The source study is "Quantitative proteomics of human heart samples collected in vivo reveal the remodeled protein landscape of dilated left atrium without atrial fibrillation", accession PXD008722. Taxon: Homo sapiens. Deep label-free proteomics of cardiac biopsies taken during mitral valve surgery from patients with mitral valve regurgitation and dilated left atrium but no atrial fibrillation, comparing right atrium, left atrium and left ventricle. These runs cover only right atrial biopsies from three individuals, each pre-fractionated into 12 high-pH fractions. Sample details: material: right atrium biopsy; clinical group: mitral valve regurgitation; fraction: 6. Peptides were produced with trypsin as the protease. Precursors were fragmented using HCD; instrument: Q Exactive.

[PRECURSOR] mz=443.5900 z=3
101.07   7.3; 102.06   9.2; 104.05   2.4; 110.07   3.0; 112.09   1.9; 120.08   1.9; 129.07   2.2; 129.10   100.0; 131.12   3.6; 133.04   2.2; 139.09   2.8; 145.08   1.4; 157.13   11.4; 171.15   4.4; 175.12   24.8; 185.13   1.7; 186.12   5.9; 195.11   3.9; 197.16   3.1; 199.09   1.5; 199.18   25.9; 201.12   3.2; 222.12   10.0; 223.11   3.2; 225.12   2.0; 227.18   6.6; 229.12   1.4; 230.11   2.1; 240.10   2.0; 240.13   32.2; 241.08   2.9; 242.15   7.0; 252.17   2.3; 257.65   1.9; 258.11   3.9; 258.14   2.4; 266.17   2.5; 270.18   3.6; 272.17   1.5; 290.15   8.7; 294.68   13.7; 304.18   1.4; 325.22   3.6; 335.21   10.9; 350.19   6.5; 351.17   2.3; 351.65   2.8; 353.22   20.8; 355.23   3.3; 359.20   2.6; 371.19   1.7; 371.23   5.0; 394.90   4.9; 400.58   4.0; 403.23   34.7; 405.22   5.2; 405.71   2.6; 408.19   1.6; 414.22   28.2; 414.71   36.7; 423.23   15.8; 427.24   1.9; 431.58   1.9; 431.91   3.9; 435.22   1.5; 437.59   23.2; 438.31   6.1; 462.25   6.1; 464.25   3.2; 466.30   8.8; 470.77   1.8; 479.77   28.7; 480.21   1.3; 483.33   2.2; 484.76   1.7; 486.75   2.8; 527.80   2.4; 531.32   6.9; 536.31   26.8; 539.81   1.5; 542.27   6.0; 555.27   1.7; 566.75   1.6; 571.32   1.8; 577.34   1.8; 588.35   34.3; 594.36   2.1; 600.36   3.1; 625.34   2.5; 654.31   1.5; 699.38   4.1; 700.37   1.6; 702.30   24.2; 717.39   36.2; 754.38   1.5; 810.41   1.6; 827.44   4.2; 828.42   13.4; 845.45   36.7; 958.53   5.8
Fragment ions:
175.12,y1
290.15,y2
403.23,y3
531.32,y4
266.17,y4 2+
588.35,y5
294.68,y5 2+
717.39,y6
359.20,y6 2+
845.45,y7
423.23,y7 2+
958.53,y8
479.77,y8 2+
536.31,y9 2+
600.36,y10 2+
400.58,y10 3+
258.14,b2
371.23,b3
257.65,y4-NH3 2+
571.32,y5-NH3
699.38,y6-H2O
700.37,y6-NH3
350.19,y6-H2O 2+
827.44,y7-H2O
828.42,y7-NH3
414.22,y7-H2O 2+
414.71,y7-NH3 2+
470.77,y8-H2O 2+
527.80,y9-NH3 2+
240.13,b2-H2O
353.22,b3-H2O
466.30,b4-H2O
594.36,b5-H2O
102.06,a1
437.59,p-H2O 3+
186.12,internal-GK
199.18,internal-LI-CO
201.12,internal-LD-CO
227.18,internal-LI
229.12,internal-LD
230.11,internal-QE-CO
240.10,internal-QE-H2O
242.15,internal-IQ
258.11,internal-QE
355.23,internal-LIQ
371.19,internal-IQE
483.33,internal-KLIQ
101.07,Q immonium
112.09,R-NH3 immonium
Proposed peptides:
#1 EKLIQEGKLDR: confident
Formula: C57H101N17O19
Monoisotopic mass: 1327.7460 Da
Precursor error: +1.7 ppm
Intensity explained: 67%
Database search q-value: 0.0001
Protein match: NADH dehydrogenase [ubiquinone] 1 beta subcomplex subunit 4 (NDUFB4, O95168)
Location: 113-123
Observed mass: 1327.748 Da